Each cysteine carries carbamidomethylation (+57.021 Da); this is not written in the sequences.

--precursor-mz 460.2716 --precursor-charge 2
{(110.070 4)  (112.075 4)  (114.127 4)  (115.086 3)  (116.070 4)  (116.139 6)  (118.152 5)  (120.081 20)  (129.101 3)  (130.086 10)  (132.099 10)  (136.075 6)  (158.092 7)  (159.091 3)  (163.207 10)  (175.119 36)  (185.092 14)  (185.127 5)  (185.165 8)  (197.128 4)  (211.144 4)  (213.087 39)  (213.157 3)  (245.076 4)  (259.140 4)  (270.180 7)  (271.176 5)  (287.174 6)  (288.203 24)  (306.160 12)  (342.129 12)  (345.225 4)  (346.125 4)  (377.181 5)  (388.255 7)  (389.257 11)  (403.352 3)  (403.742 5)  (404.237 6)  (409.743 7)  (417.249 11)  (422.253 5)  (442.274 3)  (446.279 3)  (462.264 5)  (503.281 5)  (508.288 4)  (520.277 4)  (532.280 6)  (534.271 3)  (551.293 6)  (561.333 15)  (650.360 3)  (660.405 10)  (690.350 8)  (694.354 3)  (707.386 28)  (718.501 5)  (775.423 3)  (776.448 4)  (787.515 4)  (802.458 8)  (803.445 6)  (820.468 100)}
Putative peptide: (+28.03)-ALGVGFATR
Match probability: 0.90
Runners-up: none in contention
Modified residues: dimethylation on the N-terminus
Chemical formula: C42H70N12O11
Monoisotopic mass: 918.5287 Da
Mass error: -0.1 ppm
Share of listed intensity explained: 42%
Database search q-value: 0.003
Source protein: Fatty acid-binding protein, brain (Fabp7, P51880)
Taxon: Mus musculus
Neutral mass: 918.529 Da
Ion assignments: imm(F) at 120.081, y1-NH3 at 158.092, y1 at 175.119, a2 at 185.165, b2 at 213.157, y2-NH3 at 259.140, b3 at 270.180, int. GFAT at 377.181, y5-NH3 at 534.271, y5 at 551.293, y6 at 650.360, y7-NH3 at 690.350, y7 at 707.386, y8-H2O at 802.458, y8-NH3 at 803.445, y8 at 820.468

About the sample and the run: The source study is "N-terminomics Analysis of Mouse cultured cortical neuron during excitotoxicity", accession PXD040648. Sample origin: Mus musculus. Recorded for this sample: strain: C57BL/6; material: primary cortical neurons (embryonic, 7 days in vitro); medium: neurobasal medium with B27; extract: N-terminal peptide enrichment (TAILS); fraction: fraction 2. The peptides come from proteins digested with trypsin. The peptide ions were fragmented by HCD; the mass spectrometer was LTQ Orbitrap.